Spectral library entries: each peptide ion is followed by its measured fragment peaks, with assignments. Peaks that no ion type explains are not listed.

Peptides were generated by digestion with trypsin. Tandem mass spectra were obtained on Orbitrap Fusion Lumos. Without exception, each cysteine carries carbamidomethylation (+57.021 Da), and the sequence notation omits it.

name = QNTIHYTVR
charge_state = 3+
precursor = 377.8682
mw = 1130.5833
m/z (Th),abundance,Ion
788.437,3.8,y6
675.355,96.0,y5
538.297,91.3,y4
521.275,8.4,y4-17
520.289,5.5,y4-18
439.227,3.4,b4-18
375.234,36.1,y3
326.145,8.7,b3-18
301.128,10.9,internal HY
274.189,15.4,y2
273.133,5.4,internal HY-28
265.116,8.3,internal YT
257.160,7.6,y2-17
251.150,8.4,internal IH
237.123,17.1,internal YT-28
226.082,3.9,b2-17
201.122,5.9,internal TV
175.119,36.5,y1
158.092,5.1,y1-17
136.076,25.0,immonium Y
112.086,4.0,immonium R-17
110.071,100.0,immonium H
101.071,7.6,a1
ID confidence: very strong

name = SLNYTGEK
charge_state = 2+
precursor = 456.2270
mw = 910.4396
m/z (Th),abundance,Ion
711.329,48.2,y6
694.303,14.8,y6-17
693.320,1.8,y6-18
597.288,14.2,y5
434.224,21.2,y4
416.213,2.8,y4-18
379.161,2.6,internal NYT
333.177,16.3,y3
315.167,2.5,b3
288.119,2.2,internal TGE
278.114,6.4,internal NY
276.155,2.7,y2
265.119,2.2,internal YT
258.144,3.4,y2-18
250.118,6.4,internal NY-28
228.134,2.2,internal LN
201.123,10.0,b2
187.071,3.3,internal GE
173.128,100.0,a2
159.076,5.1,internal TG
147.113,8.6,y1
141.066,3.8,internal TG-18
136.075,4.2,immonium Y
130.086,3.1,y1-17
129.102,6.4,y1-18
102.055,3.0,immonium E
ID confidence: very strong

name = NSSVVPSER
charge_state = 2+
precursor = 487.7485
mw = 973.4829
m/z (Th),abundance,Ion
860.447,11.2,y8
773.413,100.0,y7
755.402,4.8,y7-18
686.382,65.7,y6
587.313,87.7,y5
471.221,23.1,y4-17
469.240,6.5,b5-18
388.181,4.5,b4
371.157,6.0,b4-17
370.172,23.8,b4-18
294.159,4.5,y5^2
289.112,6.5,b3
271.103,32.3,b3-18
244.626,6.8,y4^2
202.082,43.7,b2
197.128,9.3,internal VP
185.056,5.3,b2-17
175.119,19.7,y1
174.087,28.7,a2
ID confidence: very strong